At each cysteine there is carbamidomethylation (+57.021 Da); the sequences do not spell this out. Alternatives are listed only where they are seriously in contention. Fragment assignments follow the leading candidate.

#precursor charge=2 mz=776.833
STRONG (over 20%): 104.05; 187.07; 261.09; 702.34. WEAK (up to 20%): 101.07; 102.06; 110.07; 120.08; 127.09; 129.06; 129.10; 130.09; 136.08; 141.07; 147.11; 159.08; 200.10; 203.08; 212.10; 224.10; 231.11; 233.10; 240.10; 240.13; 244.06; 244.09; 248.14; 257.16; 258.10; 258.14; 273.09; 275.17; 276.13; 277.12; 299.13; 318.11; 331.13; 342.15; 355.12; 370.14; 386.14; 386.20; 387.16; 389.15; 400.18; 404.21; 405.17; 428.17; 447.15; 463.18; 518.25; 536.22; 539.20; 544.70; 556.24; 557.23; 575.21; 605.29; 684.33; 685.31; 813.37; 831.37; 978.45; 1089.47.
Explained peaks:
y_6: 702.34
M immonium: 104.05
b_2: 187.07
internal ME: 261.09
y_8: 978.45
b_3: 318.11
y_7-H2O: 813.37
internal EQ-H2O: 240.10
a_2: 159.08
F immonium: 120.08
y_6-NH3: 685.31
internal EPSN: 428.17
internal EQ: 258.10
y_1-H2O: 129.10
internal EQF-H2O: 387.16
y_1: 147.11
y_2: 275.17
b_4: 447.15
y_9-NH3: 1089.47
internal MEQ: 389.15
internal PSNEQ: 556.24
internal ME-CO: 233.10
internal PSN: 299.13
y_3-H2O: 386.20
y_2-NH3: 258.14
b_5: 575.21
E immonium: 102.06
y_1-NH3: 130.09
Q immonium: 101.07
internal FE: 277.12
internal SNE: 331.13
y_4: 518.25
y_2-H2O: 257.16
y_5: 605.29
y_6-H2O: 684.33
internal QF: 276.13
internal EQF: 405.17
internal QF-CO: 248.14
y_3: 404.21
internal AM: 203.08
internal NE: 244.09
internal MEQF: 536.22
Peptide call: DAMEQFEPSNEQK [confident, 99%]
PTMs: none | Backbone bonds with an ion: 10 of 12 | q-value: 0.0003 | Order not fixed by the main ion series: D1-A2, F6-E7

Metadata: Enzyme used for proteolysis: trypsin. Mass spectrometer used: Q Exactive. The software merged each recognised isotope cluster into one peak at charge 1.